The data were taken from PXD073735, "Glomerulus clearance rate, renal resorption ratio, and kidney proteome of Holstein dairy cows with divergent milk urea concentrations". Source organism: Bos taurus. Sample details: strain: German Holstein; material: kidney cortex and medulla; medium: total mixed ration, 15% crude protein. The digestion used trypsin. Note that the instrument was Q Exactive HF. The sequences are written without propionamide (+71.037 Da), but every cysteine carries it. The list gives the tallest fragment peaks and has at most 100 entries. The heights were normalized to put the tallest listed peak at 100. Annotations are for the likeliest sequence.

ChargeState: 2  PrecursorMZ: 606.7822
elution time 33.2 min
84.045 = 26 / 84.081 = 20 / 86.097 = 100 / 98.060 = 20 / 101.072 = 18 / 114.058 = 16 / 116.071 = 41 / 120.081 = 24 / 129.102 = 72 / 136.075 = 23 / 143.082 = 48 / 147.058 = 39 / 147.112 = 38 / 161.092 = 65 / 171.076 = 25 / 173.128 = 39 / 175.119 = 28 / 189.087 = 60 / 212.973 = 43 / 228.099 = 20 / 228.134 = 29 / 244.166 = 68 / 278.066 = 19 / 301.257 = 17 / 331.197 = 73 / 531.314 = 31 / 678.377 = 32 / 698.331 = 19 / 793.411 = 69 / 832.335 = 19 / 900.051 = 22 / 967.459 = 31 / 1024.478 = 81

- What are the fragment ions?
  y1 147.11, y2 244.17, y3 331.20, y5 531.31, y6 678.38, y7 793.41, y8 967.46, y9 1024.48, b2 189.09, y1-H2O 129.10, b2-H2O 171.08, b3-H2O 228.10, a2 161.09, imm(K-NH3) 84.08, imm(F) 120.08

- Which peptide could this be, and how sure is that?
  * STGCDFTVSPK (very strong, 99%)

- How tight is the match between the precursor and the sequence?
  The calculated m/z comes out at 606.7819, for an error of +0.5 ppm.

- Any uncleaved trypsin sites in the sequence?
  None.

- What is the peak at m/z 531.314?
  m/z 531.314 is labelled y5, which refers to the last 5 residues (TVSPK), charge 1+.

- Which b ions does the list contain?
  b2.